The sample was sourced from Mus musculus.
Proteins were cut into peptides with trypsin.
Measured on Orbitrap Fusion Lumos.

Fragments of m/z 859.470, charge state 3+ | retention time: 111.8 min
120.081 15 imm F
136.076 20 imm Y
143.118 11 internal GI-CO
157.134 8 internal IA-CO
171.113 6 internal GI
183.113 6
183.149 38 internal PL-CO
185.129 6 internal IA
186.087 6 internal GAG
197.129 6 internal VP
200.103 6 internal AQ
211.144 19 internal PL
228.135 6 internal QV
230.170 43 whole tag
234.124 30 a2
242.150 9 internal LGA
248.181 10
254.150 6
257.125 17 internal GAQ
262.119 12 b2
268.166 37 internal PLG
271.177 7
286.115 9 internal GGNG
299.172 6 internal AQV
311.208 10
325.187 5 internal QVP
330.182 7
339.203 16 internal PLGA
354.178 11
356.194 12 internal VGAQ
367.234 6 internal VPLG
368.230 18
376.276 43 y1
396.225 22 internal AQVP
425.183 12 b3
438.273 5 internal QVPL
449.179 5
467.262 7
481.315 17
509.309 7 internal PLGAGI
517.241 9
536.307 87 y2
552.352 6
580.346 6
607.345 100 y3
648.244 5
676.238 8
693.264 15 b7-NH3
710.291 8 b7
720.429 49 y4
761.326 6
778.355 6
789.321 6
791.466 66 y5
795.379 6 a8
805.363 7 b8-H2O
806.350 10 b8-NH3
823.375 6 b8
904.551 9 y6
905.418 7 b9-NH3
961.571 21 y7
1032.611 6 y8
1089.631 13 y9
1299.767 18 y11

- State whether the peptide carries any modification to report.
  Yes. The peptide carries the following: carbamidomethylation on C23 and a TMT 6/10/11-plex tag on K24.

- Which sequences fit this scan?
  NFYGGNGIVGAQVPLGAGIALAC(cam)K(tmt) (99%)

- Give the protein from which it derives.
  Pyruvate dehydrogenase E1 component subunit alpha, somatic form, mitochondrial (Pdha1, P35486), residues 159 to 182.